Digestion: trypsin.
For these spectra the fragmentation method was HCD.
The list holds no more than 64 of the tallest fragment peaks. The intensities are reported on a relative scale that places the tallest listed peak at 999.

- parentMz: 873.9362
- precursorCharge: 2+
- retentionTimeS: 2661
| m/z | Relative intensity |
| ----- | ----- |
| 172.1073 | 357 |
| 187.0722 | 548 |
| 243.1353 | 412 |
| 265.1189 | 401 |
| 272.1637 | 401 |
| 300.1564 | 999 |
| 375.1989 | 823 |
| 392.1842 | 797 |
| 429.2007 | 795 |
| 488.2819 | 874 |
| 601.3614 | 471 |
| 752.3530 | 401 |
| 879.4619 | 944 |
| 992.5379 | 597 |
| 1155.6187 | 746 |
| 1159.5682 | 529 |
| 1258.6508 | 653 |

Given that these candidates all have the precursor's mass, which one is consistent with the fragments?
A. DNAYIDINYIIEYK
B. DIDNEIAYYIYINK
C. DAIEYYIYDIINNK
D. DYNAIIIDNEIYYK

Option C.

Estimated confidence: very strong, 99%
Peaks accounted for:
300.1564 → b3+
879.4619 → y7+
488.2819 → y4+
375.1989 → y3+
392.1842 → int(IYD)
429.2007 → b4+
1155.6187 → y9+
992.5379 → y8+
187.0722 → b2+
601.3614 → y5+
243.1353 → int(IE)
272.1637 → a3+